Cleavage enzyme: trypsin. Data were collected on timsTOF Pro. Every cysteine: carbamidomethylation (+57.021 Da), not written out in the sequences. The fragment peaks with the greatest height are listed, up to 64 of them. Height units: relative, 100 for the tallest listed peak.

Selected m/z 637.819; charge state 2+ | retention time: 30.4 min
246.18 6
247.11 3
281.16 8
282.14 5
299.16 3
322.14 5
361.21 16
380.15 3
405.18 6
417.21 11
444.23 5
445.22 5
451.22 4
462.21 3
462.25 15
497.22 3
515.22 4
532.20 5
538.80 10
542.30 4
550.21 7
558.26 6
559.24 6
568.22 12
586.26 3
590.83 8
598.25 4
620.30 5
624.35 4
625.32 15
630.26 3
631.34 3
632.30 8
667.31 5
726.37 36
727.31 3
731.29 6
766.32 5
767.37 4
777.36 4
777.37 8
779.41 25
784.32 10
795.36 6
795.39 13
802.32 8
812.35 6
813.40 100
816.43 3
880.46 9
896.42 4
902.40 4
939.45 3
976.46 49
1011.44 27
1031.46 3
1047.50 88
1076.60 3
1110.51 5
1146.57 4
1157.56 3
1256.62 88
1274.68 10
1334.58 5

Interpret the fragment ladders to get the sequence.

The precursor is at m/z 637.819, its charge is 2+, and its neutral mass is 1273.623 Da.

y ladder as read from the C-terminus, with water plus a proton (19.018) as the base:
y2 246.18: +227.16 = maybe K + V; order not shown
y3 361.21: +115.03 = D
y4 462.25: +101.04 = T
y5 625.32: +163.07 = Y
y6 726.37: +101.05 = T
y7 813.40: +87.03 = S
y8 976.46: +163.06 = Y
y9 1047.50: +71.04 = A
y10 1146.57: +99.07 = V
Step from the final y ion to the whole peptide (MH+): 128.06 = Q

These singly charged ions give only part of the sequence: QVAYSTYTD(227.16 Da).

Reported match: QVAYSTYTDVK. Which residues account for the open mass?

227.16 Da is VK, whose residues add up to 227.163.
The whole peptide comes to 1273.619 Da, against 1273.623 measured.

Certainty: confident
Identified fragments:
ion	m/z
y2	246.18
b3-H2O	281.16
b3-NH3	282.14
internal AYS	322.14
y3	361.21
internal YTD	380.15
b4-H2O	444.23
y4	462.25
internal YSTY	515.22
y5	625.32
b6-H2O	632.30
y6	726.37
b7-H2O	795.36
y7-H2O	795.39
y7	813.40
b8-H2O	896.42
y8	976.46
b9-H2O	1011.44
y9	1047.50
b10-H2O	1110.51
y10	1146.57